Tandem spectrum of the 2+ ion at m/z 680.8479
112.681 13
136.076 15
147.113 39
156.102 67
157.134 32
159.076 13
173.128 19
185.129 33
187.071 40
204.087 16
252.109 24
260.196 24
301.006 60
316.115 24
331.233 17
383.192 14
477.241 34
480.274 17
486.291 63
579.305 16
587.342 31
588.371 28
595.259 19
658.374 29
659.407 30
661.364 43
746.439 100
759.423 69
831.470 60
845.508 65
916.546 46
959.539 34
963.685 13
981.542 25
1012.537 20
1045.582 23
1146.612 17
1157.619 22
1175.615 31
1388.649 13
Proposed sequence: GEEEAVSAGK[Lactyl]ALK
Confidence: 0.90
Modifications: lactylation on K10
Calculated mass: 1359.6882 Da
Bond coverage: 10 of 12
Order not shown by the fragments: G1-E2, G9-K10
Peak identities: y1+ 147.11, y2+ 260.20, y3+ 331.23, y5+ 588.37, y6+ 659.41, y7+ 746.44, y8+ 845.51, y9+ 916.55, y10+ 1045.58, b2+ 187.07, b3+ 316.12, y11-NH3++ 579.31, a2+ 159.08

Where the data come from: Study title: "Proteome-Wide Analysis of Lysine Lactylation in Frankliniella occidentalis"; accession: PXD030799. Sample source (organism): Frankliniella sp. BIOUG14947-G11. Experimental condition: material: whole insect; extract: anti-lactyllysine immunoaffinity enrichment. Proteins were digested with trypsin. Setup: Q Exactive HF, HCD.